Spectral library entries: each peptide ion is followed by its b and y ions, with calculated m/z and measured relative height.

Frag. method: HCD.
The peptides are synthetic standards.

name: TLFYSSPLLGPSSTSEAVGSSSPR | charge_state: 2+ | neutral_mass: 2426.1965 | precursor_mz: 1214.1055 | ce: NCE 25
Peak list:
175.119;12 "y1",
215.139;99 "b2",
272.172;106 "y2",
359.204;77 "y3",
362.207;244 "b3",
446.236;75 "y4",
525.271;100 "b4",
533.268;66 "y5",
590.289;417 "y6",
612.303;61 "b5",
674.821;11 "y14(2+)",
689.358;106 "y7",
699.335;136 "b6",
703.331;13 "y15(2+)",
759.873;20 "y16(2+)",
760.395;126 "y8",
796.388;22 "b7",
864.942;423 "y18(2+)",
889.437;35 "y9",
908.458;121 "y19(2+)",
909.472;168 "b8",
951.974;27 "y20(2+)",
976.469;68 "y10",
1022.556;198 "b9",
1033.505;71 "y21(2+)",
1077.517;52 "y11",
1079.577;100 "b10",
1107.040;51 "y22(2+)",
1164.549;50 "y12",
1251.581;19 "y13",
1263.662;7 "b12",
1348.634;451 "y14",
1405.655;1000 "y15",
1518.740;186 "y16",
1631.823;20 "y17",
1667.816;6 "b16",
1728.876;271 "y18",
1738.853;6 "b17",
1815.908;58 "y19",
1837.922;15 "b18",
1902.940;38 "y20"
//

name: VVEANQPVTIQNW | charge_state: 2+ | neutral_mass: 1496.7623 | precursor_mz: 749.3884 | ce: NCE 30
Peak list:
199.144;575 "b2",
205.097;704 "y1",
319.140;1000 "y2",
328.187;368 "b3",
399.224;206 "b4",
447.199;371 "y3",
513.267;213 "b5",
560.283;66 "y4",
641.325;738 "b6",
661.330;78 "y5",
738.378;79 "b7",
837.446;154 "b8",
857.452;324 "y7",
938.494;84 "b9",
1051.578;55 "b10",
1179.637;24 "b11",
1293.680;15 "b12"
//

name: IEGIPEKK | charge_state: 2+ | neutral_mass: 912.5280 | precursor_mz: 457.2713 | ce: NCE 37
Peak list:
147.113;84 "y1",
243.134;290 "b2",
251.155;27 "y4(2+)",
275.208;460 "y2",
300.155;316 "b3",
400.729;3 "y7(2+)",
404.250;56 "y3",
501.303;1000 "y4",
614.387;28 "y5",
671.409;228 "y6",
800.451;179 "y7"
//

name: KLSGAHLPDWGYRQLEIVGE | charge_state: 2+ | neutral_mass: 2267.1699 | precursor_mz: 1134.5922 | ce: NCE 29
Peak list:
148.060;12 "y1",
205.082;10 "y2",
304.150;16 "y3",
329.218;20 "b3",
386.240;21 "b4",
457.277;85 "b5",
594.336;281 "b6",
707.420;1000 "b7",
732.859;12 "y12(2+)",
741.386;20 "b13(2+)",
805.415;26 "b14(2+)",
861.957;73 "b15(2+)",
906.457;66 "y15(2+)",
919.500;319 "b9",
926.479;372 "b16(2+)",
943.521;41 "y8",
970.487;23 "y17(2+)",
983.021;357 "b17(2+)",
1014.003;138 "y18(2+)",
1032.555;525 "b18(2+)",
1061.066;164 "b19(2+)",
1070.545;115 "y19(2+)",
1105.579;42 "b10",
1106.584;37 "y9",
1163.605;94 "y10",
1349.685;236 "y11",
1464.712;16 "y12",
1561.765;151 "y13"
//